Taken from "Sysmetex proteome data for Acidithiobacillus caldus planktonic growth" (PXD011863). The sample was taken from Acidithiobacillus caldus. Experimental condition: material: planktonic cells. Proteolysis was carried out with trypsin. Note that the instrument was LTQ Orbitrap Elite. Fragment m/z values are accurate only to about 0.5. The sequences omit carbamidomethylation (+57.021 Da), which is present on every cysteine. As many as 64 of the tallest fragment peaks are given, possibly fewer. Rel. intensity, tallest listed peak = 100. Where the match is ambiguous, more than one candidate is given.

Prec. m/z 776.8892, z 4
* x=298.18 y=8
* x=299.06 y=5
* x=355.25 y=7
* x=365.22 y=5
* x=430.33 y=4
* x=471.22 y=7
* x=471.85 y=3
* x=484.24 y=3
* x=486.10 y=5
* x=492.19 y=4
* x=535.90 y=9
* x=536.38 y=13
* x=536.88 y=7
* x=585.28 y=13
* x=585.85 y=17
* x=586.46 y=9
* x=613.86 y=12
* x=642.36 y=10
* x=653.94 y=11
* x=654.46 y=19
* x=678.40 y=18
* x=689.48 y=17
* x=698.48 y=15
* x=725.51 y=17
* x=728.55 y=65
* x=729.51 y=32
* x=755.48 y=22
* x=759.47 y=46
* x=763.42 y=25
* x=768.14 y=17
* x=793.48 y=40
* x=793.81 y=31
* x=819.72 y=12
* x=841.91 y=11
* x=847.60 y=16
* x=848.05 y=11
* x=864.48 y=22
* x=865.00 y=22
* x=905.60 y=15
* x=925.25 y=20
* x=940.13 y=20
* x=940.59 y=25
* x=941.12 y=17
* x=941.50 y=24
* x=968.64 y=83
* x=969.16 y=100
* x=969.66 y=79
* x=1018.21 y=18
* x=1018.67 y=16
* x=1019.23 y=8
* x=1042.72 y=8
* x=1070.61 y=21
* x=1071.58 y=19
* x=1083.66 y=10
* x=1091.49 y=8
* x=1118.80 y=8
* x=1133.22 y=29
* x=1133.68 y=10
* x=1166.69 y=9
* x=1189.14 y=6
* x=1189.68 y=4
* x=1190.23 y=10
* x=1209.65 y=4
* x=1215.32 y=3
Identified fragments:
m/z 728.55: y7
m/z 653.94: y12^2
m/z 689.48: y13^2 +A
m/z 940.13: y18^2
m/z 968.64: y19^2 +G
m/z 1018.21: y20^2 +V
m/z 1166.69: y23^2 +PAE
m/z 471.22: b8^2
m/z 1070.61: b9 +E
m/z 535.90: b9^2
m/z 585.28: b10^2 +V
m/z 613.86: b11^2 +G
m/z 763.42: b14^2 +ADL
m/z 864.48: b16^2 +MA
m/z 1189.14: b22^2
m/z 793.48: b22^3
m/z 642.36: b5-H2O
m/z 755.48: b6-H2O or b21^3
m/z 729.51: y7 13C
Hits:
1. HDYEDLPAEVGADLMAAVTHQLPVLSGQK, very likely, 90%
Chemical formula: C136H214N36O45S | Share of listed intensity explained: 37% | Bond coverage: 9 of 28 | Organism: Acidithiobacillus caldus | Order not shown by the fragments: H1-L6, P7-A8, A12-L14, M15-A16, V18-L22, P23-K29